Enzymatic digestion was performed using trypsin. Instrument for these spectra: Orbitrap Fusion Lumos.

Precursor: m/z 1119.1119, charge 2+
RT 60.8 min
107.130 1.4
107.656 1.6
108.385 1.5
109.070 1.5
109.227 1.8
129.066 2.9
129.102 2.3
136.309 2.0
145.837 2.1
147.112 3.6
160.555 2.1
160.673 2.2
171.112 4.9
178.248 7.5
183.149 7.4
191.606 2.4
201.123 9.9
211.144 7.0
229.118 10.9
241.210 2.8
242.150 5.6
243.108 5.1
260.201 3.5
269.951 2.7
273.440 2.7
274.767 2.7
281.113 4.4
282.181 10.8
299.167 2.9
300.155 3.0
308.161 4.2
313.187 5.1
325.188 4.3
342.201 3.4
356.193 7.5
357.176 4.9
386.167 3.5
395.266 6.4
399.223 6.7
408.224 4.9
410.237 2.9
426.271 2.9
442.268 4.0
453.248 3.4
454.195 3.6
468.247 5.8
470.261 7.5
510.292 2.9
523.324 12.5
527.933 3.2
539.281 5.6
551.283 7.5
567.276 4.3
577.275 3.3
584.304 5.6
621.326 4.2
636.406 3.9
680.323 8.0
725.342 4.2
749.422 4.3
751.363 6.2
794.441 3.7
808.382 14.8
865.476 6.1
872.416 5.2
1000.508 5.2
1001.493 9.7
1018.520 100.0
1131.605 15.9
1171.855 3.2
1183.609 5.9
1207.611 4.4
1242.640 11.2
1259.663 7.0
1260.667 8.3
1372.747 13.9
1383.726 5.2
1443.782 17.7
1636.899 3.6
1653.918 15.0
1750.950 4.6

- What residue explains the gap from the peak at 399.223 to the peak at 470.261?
  Measured gap 71.038 versus residue mass 71.037: a match to alanine (A).

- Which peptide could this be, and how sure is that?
  * DILGANPIAIQIPIGAEE(+14.02)NFK | high

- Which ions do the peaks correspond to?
  1018.520	y9
1443.782	y13
1131.605	y10
1653.918	y15
808.382	y7
1372.747	y12
523.324	int. PIAIQ
1242.640	y11-NH3
229.118	b2
282.181	int. PIA
201.123	a2
1001.493	y9-NH3
1260.667	y11 isotope
680.323	y5
551.283	y4
356.193	int. LGAN
470.261	b5
183.149	int. PI-CO
1259.663	y11
211.144	int. PI
399.223	b4
395.266	int. PIAI
751.363	y6
865.476	b9
468.247	int. PIGAE
242.150	int. IQ
584.304	b6
1000.508	y9-H2O
243.108	int. GAN
313.187	int. AIQ
408.224	y3
171.112	int. LG
1750.950	y16-NH3
325.188	int. NPI
567.276	b6-NH3
621.326	y11-H2O++
442.268	a5
636.406	int. PIAIQI
794.441	b8
147.112	y1
1636.899	y15-NH3
342.201	b3
129.066	int. GA
426.271	int. IAIQ
129.102	y1-H2O

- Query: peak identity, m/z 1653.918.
  It is y15 at m/z 1653.918: the last 15 residues (PIAIQIPIGAEENFK), charge 1+.

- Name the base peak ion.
  The signal at m/z 1018.520 is annotated y9: the last 9 residues (PIGAEENFK), charge 1+.

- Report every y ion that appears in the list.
  y1, y3, y4, y5, y6, y7, y9, y10, y11, y12, y13 and y15.